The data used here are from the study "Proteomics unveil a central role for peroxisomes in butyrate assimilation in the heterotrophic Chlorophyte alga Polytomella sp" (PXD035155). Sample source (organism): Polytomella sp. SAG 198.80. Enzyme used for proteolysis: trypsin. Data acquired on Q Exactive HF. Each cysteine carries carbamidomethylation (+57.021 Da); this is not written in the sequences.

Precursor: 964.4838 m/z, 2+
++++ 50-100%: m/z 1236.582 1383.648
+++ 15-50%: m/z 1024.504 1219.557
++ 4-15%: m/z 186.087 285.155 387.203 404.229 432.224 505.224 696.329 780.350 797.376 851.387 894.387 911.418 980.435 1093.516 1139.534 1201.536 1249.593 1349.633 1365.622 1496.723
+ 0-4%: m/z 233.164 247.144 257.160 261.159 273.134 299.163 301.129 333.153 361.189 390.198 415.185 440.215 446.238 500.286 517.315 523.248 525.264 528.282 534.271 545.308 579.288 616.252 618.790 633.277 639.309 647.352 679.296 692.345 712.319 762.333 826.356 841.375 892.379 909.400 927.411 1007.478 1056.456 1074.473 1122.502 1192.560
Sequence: ANVFIFPDLNTGNNTYK
Reliability: 0.99
Other possibilities: none
Mods: none
Molecular formula: C88H130N22O27
Calculated mass: 1926.9476 Da
Precursor mass error: +2.8 ppm
Explained intensity: 74%
Bond coverage: 12 of 16
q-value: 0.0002
Protein match: Phosphate acetyltransferase (PPAR00522_LOCUS16379, A0A7S0VCB8)
Stretches of unproven order: A1-N2, N14-K17
Identified fragments: y4 525.264 | y5 639.309 | y6 696.329 | y7 797.376 | y8 911.418 | y9 1024.504 | y10 1139.534 | y11 1236.582 | y11++ 618.790 | y12 1383.648 | y13 1496.723 | b2 186.087 | b3 285.155 | b4 432.224 | b5 545.308 | y6-NH3 679.296 | y7-NH3 780.350 | y8-NH3 894.387 | y9-NH3 1007.478 | y10-NH3 1122.502 | y11-NH3 1219.557 | b5-NH3 528.282 | a3 257.160 | a4 404.229 | a5 517.315 | int(FI-CO) 233.164 | int(VF) 247.144 | int(FI) 261.159 | int(PDLN) 440.215